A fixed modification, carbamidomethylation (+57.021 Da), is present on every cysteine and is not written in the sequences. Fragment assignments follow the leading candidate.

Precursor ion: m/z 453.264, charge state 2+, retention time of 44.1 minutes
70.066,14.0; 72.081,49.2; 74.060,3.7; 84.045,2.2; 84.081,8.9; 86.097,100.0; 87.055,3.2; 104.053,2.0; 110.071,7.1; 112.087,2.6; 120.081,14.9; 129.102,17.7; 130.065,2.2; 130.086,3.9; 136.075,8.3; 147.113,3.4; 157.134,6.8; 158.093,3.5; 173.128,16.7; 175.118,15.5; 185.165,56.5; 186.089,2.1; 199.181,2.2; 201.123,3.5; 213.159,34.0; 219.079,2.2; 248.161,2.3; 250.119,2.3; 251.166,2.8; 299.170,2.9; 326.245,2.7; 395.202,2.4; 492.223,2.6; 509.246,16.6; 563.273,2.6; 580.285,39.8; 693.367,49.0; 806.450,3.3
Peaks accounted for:
72.081 immonium V
86.097 immonium L/I
87.055 immonium N
112.087 immonium R-NH3
136.075 immonium Y
158.093 y1-NH3
175.118 y1
185.165 a2
213.159 b2
299.170 internal LAN
326.245 b3
395.202 y3
492.223 y4-NH3
509.246 y4
580.285 y5
693.367 y6
806.450 y7
Best match: VLLANYGR
Assignment confidence: 99%
Modified residues: none; Formula: C41H68N12O11; Cleavages seen: 6 of 7; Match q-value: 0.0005; Source protein: SUEL-type lectin domain-containing protein (DPMN_084501, A0A9D3YDX6); Order not fixed by the main ion series: Y6-G7

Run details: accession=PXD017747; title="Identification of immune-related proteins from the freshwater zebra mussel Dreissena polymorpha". Species of origin: Dreissena polymorpha. Peptides were generated by digestion with trypsin. Acquisition instrument: Q Exactive HF.